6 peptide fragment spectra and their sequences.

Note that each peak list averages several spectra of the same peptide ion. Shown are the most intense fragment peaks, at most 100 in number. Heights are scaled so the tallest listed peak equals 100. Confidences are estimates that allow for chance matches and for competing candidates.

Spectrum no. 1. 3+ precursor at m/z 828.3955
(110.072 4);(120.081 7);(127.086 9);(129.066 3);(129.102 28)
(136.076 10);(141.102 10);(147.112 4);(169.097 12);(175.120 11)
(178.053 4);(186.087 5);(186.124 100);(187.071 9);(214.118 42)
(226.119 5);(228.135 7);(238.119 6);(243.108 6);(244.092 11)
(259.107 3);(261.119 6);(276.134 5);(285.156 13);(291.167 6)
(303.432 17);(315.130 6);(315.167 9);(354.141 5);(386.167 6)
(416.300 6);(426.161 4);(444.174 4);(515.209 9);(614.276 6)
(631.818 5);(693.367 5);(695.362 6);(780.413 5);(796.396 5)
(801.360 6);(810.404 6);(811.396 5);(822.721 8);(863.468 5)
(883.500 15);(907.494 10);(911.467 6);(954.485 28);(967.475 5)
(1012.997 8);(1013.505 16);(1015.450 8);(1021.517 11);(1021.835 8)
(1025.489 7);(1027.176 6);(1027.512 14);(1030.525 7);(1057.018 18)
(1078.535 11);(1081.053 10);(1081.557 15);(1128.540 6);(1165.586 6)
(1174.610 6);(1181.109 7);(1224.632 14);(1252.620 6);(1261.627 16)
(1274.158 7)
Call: ADGQSGM(ox)NFGLKPSTNDTIEIGSK (90%)
Molecular formula: C103H167N29O40S | Monoisotopic mass: 2482.1646 Da | Residues the ladder does not order: A1-D2, Q4-S5, G6-F9, G10-L11, P13-I21, G22-S23
Annotated peaks:
147.11	y1+ +K
291.17	y3+ +GS
1261.63	y12+
695.36	y13++ +K
780.41	y15++ +GL
1013.00	y19++
187.07	b2+ +AD
244.09	b3+ +G
129.10	y1-H2O+
354.14	b4-H2O+
822.72	parent-NH3+++
120.08	immonium F
1013.51	y19++ 13C

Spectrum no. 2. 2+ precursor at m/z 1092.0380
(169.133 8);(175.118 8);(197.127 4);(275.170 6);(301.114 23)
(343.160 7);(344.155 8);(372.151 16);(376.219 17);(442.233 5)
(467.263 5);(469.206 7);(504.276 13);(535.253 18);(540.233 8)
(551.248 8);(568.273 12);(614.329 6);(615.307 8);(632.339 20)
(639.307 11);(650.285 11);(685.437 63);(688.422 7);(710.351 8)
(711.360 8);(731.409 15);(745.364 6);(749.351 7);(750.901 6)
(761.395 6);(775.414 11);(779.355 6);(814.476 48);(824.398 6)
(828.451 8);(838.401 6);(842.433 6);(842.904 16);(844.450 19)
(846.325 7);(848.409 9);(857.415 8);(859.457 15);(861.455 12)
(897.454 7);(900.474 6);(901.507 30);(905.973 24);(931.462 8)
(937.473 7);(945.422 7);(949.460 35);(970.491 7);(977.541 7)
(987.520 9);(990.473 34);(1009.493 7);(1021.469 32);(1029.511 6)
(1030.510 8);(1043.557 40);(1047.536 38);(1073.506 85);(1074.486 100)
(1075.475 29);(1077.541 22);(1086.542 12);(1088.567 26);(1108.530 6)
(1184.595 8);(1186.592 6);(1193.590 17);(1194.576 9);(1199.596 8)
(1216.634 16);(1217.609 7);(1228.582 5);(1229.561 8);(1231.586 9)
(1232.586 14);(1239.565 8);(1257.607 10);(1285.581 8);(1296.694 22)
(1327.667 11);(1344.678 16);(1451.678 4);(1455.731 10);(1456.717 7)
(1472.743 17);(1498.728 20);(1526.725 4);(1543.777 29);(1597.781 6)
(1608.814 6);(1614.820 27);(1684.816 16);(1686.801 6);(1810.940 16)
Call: ADN(deam)APVAAQQQTQQVQQTQK (98%)
Molecular formula: C89H147N29O35 | Monoisotopic mass: 2182.0614 Da | Residues the ladder does not order: A1-A4, P5-V6, Q19-K20
Annotated peaks:
275.17	y2+ +QK
376.22	y3+ +T
504.28	y4+ +Q
632.34	y5+ +Q
731.41	y6+ +V
859.46	y7+ +Q
987.52	y8+ +Q
1088.57	y9+ +T
1216.63	y10+ +Q
1344.68	y11+ +Q
1472.74	y12+ +Q
1543.78	y13+ +A
1614.82	y14+ +A
1810.94	y16+ +PV
905.97	y16++
614.33	y5-H2O+
615.31	y5-NH3+
842.43	y7-NH3+
970.49	y8-NH3+
1199.60	y10-NH3+
1327.67	y11-NH3+
1455.73	y12-NH3+
1597.78	y14-NH3+
897.45	y16-NH3++
551.25	b6-H2O+
467.26	internal PVAAQ
1456.72	y12-NH3+ 13C

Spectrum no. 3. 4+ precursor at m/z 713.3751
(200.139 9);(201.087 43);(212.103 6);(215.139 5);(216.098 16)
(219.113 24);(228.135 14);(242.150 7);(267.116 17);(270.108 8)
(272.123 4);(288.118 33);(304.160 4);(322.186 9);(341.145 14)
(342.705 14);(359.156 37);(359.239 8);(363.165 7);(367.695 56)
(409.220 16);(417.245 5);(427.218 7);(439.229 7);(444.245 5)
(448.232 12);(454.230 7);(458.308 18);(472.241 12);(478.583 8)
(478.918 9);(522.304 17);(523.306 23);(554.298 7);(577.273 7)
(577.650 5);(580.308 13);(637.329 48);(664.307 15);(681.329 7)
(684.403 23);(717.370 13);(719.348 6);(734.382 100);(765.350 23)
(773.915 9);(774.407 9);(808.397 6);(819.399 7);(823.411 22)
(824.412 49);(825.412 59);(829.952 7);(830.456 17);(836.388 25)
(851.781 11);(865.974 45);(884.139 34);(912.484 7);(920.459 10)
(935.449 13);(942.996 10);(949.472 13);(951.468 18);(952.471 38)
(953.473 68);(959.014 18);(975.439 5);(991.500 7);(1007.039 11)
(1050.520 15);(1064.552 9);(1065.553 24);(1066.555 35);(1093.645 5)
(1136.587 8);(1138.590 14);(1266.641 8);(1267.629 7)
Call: AEPPTNLDKPEGRLDIIAWPGYIER (99%)
Molecular formula: C129H200N34O39 | Monoisotopic mass: 2849.4712 Da | Residues the ladder does not order: A1-E2, P4-L7, P10-E11, G12-I17, E24-R25
Annotated peaks:
304.16	y2+ +ER
417.25	y3+ +I
580.31	y4+ +Y
637.33	y5+ +G
734.38	y6+ +P
367.70	y6++
920.46	y7+ +W
991.50	y8+ +A
829.95	y14++
943.00	y16++ +PE
1007.04	y17++ +K
1064.55	y18++ +D
851.78	y22+++
884.14	y23+++ +P
201.09	b2+ +AE
808.40	b15-H2O++

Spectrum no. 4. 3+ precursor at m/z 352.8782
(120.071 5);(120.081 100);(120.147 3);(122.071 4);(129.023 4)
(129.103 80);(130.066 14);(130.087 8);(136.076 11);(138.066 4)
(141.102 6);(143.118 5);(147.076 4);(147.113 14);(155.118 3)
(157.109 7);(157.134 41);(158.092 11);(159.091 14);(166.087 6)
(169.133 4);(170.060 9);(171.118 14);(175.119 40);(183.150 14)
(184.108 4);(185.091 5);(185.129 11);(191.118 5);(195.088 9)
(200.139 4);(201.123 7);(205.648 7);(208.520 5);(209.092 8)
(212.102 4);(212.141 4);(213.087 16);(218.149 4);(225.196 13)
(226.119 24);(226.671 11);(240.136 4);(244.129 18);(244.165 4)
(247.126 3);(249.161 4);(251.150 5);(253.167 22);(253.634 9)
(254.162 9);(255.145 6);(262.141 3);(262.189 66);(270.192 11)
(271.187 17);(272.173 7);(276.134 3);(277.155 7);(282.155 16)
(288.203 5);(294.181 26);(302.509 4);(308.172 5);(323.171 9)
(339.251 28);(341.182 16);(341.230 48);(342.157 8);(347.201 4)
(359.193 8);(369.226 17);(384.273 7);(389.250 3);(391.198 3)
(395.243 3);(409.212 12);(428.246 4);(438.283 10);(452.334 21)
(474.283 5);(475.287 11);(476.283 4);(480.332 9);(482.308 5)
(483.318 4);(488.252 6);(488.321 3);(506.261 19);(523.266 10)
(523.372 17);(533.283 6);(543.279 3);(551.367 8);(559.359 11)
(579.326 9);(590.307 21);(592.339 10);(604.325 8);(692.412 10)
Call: ALRPLPDKF (99%)
Molecular formula: C50H81N13O12 | Monoisotopic mass: 1055.6128 Da | Residues the ladder does not order: A1-L2
Annotated peaks:
166.09	y1+ +F
294.18	y2+ +K
409.21	y3+ +D
506.26	y4+ +P
253.63	y4++
185.13	b2+ +AL
341.23	b3+ +R
171.12	b3++
438.28	b4+ +P
551.37	b5+ +L
277.16	y2-NH3+
391.20	y3-H2O+
488.25	y4-H2O+
157.13	a2+
523.37	a5+
347.20	parent-NH3+++
341.18	internal PDK
480.33	internal LRPL
120.08	immonium F

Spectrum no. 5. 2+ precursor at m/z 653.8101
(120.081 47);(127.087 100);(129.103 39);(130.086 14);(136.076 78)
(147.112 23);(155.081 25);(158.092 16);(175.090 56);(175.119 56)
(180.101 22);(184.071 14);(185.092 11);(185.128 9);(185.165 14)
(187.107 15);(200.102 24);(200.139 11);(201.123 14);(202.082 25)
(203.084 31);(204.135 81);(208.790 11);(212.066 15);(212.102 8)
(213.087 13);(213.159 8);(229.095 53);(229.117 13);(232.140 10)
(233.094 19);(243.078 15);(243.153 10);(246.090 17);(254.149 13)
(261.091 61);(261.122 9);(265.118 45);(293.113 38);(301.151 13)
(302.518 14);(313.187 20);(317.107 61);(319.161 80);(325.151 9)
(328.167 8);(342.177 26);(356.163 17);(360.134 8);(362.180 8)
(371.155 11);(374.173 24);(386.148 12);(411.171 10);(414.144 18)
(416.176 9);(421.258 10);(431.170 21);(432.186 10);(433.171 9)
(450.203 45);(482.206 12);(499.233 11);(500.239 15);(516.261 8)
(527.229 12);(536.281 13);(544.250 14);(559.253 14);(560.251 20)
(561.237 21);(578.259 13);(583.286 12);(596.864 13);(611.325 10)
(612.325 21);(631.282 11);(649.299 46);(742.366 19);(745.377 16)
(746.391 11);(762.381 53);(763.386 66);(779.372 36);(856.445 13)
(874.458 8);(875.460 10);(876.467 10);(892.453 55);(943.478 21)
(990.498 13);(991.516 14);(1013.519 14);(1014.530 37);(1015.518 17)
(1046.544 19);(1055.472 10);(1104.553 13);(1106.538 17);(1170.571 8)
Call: AMNN(deam)ILAQMN(deam)GK (85%); alternatively AMN(deam)NILAQMN(deam)GK (15%)
The fragments leave the site open.
Molecular formula: C53H91N15O19S2 | Monoisotopic mass: 1305.6057 Da | Residues the ladder does not order: A1-M2
Annotated peaks for the first candidate:
147.11	y1+ +K
204.14	y2+ +G
319.16	y3+ +N(deam)
450.20	y4+ +M
578.26	y5+ +Q
649.30	y6+ +A
325.15	y6++
762.38	y7+ +L
875.46	y8+ +I
990.50	y9+ +N(deam)
1104.55	y10+ +N
203.08	b2+ +AM
129.10	y1-H2O+
130.09	y1-NH3+
187.11	y2-NH3+
301.15	y3-H2O+
432.19	y4-H2O+
433.17	y4-NH3+
561.24	y5-NH3+
544.25	y10-NH3++
414.14	b4-H2O+
527.23	b5-H2O+
175.09	a2+
313.19	internal LAQ
876.47	y8+ 13C
991.52	y9+ 13C

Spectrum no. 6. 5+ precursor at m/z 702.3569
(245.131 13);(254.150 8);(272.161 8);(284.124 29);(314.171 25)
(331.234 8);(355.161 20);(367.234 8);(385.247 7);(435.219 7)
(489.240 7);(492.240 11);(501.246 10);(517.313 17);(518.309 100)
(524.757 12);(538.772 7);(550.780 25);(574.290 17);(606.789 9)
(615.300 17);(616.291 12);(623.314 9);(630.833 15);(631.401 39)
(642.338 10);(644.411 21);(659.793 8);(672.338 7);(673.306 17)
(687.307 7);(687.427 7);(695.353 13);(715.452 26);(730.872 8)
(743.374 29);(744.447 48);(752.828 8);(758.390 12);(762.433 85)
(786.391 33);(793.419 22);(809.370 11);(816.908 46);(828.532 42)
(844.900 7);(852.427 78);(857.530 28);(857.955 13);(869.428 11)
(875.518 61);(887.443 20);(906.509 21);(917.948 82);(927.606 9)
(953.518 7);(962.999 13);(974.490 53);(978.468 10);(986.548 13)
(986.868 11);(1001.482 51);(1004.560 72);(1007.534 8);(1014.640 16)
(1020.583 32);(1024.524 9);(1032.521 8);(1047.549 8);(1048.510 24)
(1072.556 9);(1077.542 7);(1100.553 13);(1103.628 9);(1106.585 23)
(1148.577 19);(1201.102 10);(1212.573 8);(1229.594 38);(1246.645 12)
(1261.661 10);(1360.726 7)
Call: AEIVAGSEHIVPADAVIMAFGFRPHN(deam)MEWLAK (90%)
Molecular formula: C160H243N41O44S2 | Monoisotopic mass: 3506.7479 Da | Residues the ladder does not order: A1-I3, A5-V11, P12-D14, V16-E28, L30-K32
Annotated peaks:
331.23	y3+ +LAK
517.31	y4+ +W
1024.52	y17++
1032.52	y28+++
314.17	b3+ +AEI
1106.59	b11+
695.35	b14++ +PAD
730.87	b15++ +A

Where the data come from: In terms of species, the sample is from Escherichia coli. The technique used to fragment the peptides was HCD.